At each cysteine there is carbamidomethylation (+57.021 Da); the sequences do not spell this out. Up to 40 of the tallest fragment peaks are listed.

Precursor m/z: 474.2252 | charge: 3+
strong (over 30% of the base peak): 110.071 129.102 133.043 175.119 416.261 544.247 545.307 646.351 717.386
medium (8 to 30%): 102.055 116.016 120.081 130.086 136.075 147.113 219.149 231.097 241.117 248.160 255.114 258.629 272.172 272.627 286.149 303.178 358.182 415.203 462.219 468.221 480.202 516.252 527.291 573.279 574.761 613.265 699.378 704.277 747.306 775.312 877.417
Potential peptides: {"SRNGECATELQR": "99%"}
Modifications: only the fixed ones
Precursor error: +0.9 ppm
Explained intensity: 65%
Bonds covered: 9 of 11
Protein: GDSL esterase/lipase At5g33370 (At5g33370, Q8LB81)
Position in protein: 234-245
Precursor neutral mass: 1419.654 Da
Residues whose order the peaks leave open: S1-N3
Peak identities:
102.055 imm(E)
133.043 imm(C(cam))
175.119 y1
231.097 internal TE
272.627 b5²⁺
286.149 y2-NH3
303.178 y2
358.182 b3
415.203 b4
416.261 y3
468.221 p-H2O³⁺
516.252 a5
527.291 y4-H2O
544.247 b5
545.307 y4
646.351 y5
699.378 y6-H2O
704.277 b6
717.386 y6
775.312 b7
877.417 y7

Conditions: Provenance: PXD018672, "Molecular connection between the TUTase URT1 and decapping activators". Taxonomy: Arabidopsis thaliana. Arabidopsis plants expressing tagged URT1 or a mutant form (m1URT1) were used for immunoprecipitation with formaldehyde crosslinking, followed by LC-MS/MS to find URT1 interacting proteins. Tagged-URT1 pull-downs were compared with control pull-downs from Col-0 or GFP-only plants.